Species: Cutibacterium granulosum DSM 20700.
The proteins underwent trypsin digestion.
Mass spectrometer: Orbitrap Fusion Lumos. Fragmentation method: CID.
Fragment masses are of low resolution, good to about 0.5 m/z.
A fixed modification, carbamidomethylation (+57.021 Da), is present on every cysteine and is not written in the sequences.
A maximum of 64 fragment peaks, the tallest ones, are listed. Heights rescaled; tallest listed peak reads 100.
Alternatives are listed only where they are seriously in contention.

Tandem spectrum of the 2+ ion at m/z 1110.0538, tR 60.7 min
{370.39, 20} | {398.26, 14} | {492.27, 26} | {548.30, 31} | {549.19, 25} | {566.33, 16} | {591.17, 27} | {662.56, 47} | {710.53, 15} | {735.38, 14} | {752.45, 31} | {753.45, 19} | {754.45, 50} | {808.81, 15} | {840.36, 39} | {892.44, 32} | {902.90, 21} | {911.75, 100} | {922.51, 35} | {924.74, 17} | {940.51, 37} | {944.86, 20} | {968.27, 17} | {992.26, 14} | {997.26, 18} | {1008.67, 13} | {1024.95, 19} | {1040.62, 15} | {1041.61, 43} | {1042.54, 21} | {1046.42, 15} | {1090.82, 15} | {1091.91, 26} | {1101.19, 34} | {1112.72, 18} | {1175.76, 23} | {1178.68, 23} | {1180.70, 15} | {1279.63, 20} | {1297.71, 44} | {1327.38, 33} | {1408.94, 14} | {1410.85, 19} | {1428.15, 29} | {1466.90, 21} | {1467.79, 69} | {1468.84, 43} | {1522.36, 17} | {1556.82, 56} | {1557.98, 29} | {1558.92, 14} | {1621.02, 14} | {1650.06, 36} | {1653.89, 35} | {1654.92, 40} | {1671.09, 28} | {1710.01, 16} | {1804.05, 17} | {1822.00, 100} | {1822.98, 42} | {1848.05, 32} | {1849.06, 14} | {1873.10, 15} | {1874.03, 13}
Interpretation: VANLPAGEGLNAATGEYVDMVK (very high)
PTMs: none
Theoretical neutral mass: 2218.0940 Da
Share of listed intensity explained: 54%
Backbone bonds with an ion: 11 of 21
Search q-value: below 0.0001
Protein match: Chaperonin GroEL (groEL, U1F8I4)
Protein's organism: Cutibacterium granulosum
Peak assignments: 492.27 [y4], 754.45 [y6], 940.51 [y8], 1041.61 [y9], 1112.72 [y10], 1297.71 [y12], 1410.85 [y13], 1467.79 [y14], 1653.89 [y16], 1822.00 [y18], 911.75 [y18^2], 968.27 [y19^2], 398.26 [b4], 566.33 [b6], 752.45 [b8], 922.51 [b10], 1178.68 [b13], 548.30 [b6-18], 735.38 [b8-17], 1710.01 [b18-18], 370.39 [a4], 1279.63 [y12-18 or b14], 1101.19 [precursor-18^2], 753.45 [b8+i], 1042.54 [y9+i], 1468.84 [y14+i], 1654.92 [y16+i], 1822.98 [y18+i]